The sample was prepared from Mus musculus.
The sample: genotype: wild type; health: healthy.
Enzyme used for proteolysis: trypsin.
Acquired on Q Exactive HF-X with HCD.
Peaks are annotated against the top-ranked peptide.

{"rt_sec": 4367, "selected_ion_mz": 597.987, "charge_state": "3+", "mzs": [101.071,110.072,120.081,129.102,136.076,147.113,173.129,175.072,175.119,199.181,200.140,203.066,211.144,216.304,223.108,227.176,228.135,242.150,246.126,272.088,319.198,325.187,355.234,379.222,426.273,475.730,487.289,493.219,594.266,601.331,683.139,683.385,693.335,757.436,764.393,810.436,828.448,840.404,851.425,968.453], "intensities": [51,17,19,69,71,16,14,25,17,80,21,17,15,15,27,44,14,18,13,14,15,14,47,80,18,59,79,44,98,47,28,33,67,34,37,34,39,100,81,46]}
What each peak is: {"y1 +K": 147.113, "y3 +TA": 319.198, "y5 +PA": 487.289, "y6 +N": 601.331, "y7 +Y": 764.393, "y8 +S": 851.425, "b2 +DS": 203.066, "b8": 828.448, "y1-H2O": 129.102, "y2-H2O": 200.140, "b3-H2O": 272.088, "b8-H2O": 810.436, "a2": 175.072, "internal-SLKP": 426.273, "imm Y": 136.076}
Peptide: DSSLKPLSISYNPATAK
Match probability: 0.99
Modifications: none
Formula: C79H130N20O27
Explained intensity: 37%
Bonds covered: 8 of 16